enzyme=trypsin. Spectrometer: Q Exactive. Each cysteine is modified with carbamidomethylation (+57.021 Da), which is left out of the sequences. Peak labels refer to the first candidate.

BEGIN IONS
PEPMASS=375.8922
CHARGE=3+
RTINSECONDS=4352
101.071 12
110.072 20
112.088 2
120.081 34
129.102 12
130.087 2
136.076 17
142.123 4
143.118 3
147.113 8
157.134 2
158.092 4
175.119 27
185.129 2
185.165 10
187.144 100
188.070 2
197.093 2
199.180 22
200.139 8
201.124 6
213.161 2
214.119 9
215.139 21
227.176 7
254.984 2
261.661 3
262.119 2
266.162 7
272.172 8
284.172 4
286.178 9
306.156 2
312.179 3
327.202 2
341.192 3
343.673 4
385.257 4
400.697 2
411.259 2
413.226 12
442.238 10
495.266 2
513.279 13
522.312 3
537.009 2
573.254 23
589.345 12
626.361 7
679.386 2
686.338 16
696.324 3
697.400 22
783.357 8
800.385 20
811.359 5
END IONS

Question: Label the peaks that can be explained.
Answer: 110.072 is imm H; 129.102 is y1-H2O; 130.087 is y1-NH3; 147.113 is y1; 187.144 is a2; 215.139 is b2; 266.162 is y2-H2O; 284.172 is y2; 286.178 is internal TLA; 341.192 is y3; 411.259 is b4-H2O; 442.238 is y4; 495.266 is y5-H2O; 513.279 is y5; 626.361 is y6; 679.386 is y7-H2O; 697.400 is y7

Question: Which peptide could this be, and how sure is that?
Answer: TITLALATGHK
ID confidence: 99%

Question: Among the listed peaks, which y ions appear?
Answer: y1, y2, y3, y4, y5, y6 and y7.